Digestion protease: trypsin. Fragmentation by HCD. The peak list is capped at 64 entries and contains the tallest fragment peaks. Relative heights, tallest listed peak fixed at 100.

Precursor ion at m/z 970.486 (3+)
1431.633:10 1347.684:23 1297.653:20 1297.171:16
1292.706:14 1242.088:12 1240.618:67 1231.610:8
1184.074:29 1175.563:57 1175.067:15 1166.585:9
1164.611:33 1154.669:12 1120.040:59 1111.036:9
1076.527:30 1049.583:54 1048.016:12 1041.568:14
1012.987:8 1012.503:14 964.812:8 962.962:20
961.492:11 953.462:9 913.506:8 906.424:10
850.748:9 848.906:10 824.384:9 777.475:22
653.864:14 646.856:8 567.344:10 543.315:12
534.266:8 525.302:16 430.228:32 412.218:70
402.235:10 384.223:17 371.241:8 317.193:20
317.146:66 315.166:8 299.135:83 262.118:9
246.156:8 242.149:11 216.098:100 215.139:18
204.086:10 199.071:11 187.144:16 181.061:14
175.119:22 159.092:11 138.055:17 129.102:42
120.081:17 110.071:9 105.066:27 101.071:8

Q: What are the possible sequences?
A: SQTIIQSGAVIDC(+57.02)EDKN(+0.98)GNTPLHIAAR
Confidence: high, 98%
Other possibilities: none

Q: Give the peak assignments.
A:
* 216.098 = b2
* 299.135 = b3-H2O
* 412.218 = b4-H2O
* 1240.618 = y23++
* 317.146 = b3
* 1120.040 = y21++
* 1175.563 = y22-NH3++
* 1049.583 = y10
* 1164.611 = y11
* 430.228 = b4
* 1076.527 = y20++
* 1184.074 = y22++
* 1347.684 = y25++
* 175.119 = y1
* 777.475 = y7
* 317.193 = y3
* 962.962 = y17++
* 215.139 = int TI
* 525.302 = y10++
* 1297.171 = y24++
* 187.144 = int TI-CO
* 1175.067 = y22-H2O++
* 1292.706 = y12
* 1012.503 = y18++
* 543.315 = b5
* 1048.016 = y19++
* 242.149 = int IQ
* 199.071 = b2-NH3
* 848.906 = y15++
* 906.424 = y16++
* 567.344 = y5
* 402.235 = a4
* 110.071 = H immonium
* 1111.036 = y21-H2O++
* 646.856 = y12++
* 101.071 = Q immonium
* 315.166 = int SGAV
* 246.156 = y2
* 1231.610 = y23-H2O++
* 964.812 = parent-NH3+++

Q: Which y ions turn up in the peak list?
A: y1, y2, y3, y5, y7, y10, y11, y12, y15, y16, y17, y18, y19, y20, y21, y22, y23, y24 and y25.